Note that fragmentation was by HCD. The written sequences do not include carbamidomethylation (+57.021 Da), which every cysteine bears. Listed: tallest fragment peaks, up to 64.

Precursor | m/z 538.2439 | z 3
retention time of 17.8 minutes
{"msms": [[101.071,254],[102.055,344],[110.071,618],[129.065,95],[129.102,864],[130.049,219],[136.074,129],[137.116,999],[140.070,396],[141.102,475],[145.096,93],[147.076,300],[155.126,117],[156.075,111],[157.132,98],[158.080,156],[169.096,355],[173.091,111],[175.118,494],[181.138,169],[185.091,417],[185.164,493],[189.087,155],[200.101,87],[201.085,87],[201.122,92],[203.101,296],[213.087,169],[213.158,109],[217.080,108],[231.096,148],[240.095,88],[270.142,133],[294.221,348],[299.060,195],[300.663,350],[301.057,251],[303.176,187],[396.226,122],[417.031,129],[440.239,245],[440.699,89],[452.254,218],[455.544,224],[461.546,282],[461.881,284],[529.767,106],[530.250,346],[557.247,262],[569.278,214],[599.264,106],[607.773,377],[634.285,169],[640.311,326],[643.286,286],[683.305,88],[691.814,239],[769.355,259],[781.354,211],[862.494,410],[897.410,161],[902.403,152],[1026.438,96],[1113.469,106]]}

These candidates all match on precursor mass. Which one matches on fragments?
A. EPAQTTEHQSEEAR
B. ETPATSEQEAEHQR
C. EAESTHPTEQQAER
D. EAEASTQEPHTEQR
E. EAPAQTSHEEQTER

It's B: ETPATSEQEAEHQR. Match counts for b and y ions: 1 for A, 12 for B, 2 for C, 3 for D and 2 for E.

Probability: 0.99
Marked peaks:
immonium Q 101.071
a1 102.055
immonium H 110.071
y1 175.118
a2 203.101
b2-H2O 213.087
b2 231.096
int TPA 270.142
y2 303.176
y3 440.239
y7-NH3++ 440.699
y12+++ 461.546
y12+++ iso1 461.881
y9++ 557.247
y4 569.278
y10-NH3++ 599.264
y10++ 607.773
y11-H2O++ 634.285
y5 640.311
y11++ 643.286
y12-NH3++ 683.305
y12++ 691.814
y6 769.355
y7 897.410
b10-H2O 1026.438